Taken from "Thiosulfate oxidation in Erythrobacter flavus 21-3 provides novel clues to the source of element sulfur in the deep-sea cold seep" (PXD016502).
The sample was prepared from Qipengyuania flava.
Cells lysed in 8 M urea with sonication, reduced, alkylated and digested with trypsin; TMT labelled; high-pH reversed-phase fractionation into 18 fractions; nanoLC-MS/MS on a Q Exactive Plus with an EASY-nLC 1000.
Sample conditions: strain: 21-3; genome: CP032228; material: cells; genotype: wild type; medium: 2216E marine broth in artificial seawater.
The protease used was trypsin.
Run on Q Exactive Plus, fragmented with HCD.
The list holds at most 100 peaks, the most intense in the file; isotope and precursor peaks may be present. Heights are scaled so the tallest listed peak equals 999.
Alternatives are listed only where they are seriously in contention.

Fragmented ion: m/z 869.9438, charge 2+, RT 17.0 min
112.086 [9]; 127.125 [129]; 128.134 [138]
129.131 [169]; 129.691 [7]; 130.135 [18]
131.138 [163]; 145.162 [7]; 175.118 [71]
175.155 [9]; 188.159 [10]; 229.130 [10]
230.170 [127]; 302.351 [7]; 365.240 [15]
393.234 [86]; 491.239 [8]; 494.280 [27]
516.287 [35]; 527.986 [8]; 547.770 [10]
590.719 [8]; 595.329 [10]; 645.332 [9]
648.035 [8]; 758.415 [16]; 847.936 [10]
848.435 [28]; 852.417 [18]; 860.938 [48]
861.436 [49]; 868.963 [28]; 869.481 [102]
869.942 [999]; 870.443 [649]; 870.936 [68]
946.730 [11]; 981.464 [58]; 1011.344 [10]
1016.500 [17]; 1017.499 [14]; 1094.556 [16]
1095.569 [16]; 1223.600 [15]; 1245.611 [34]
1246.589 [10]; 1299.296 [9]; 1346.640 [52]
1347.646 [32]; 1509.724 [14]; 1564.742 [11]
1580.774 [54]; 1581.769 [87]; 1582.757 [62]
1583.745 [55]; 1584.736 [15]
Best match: [TMT6plex]-YTTQEEIEQAAAR
Estimated probability: 99%
Molecular formula: C71[13C]4H120N19[15N]O27
Backbone bonds with an ion: 8 of 12
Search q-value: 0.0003
Order not fixed by the main ion series: Q9-A12
Assignments: 175.118: y1 +R; 516.287: y5; 645.332: y6 +E; 758.415: y7 +I; 1016.500: y9 +EE; 1245.611: y11 +TQ; 1346.640: y12 +T; 393.234: b1 +[TMT6plex]-Y; 494.280: b2 +T; 595.329: b3 +T; 981.464: b6 +QEE; 1094.556: b7 +I; 1223.600: b8 +E; 229.130: y2-NH3; 365.240: a1; 860.938: precursor-H2O++; 869.942: precursor++; 112.086: immonium R-NH3; 230.170: cleaved tag; 127.125: reporter ion; 128.134: reporter ion; 129.131: reporter ion; 130.135: reporter ion; 131.138: reporter ion; 861.436: precursor-H2O++ iso1; 870.443: precursor++ iso1; 1017.499: y9 iso1; 1347.646: y12 iso1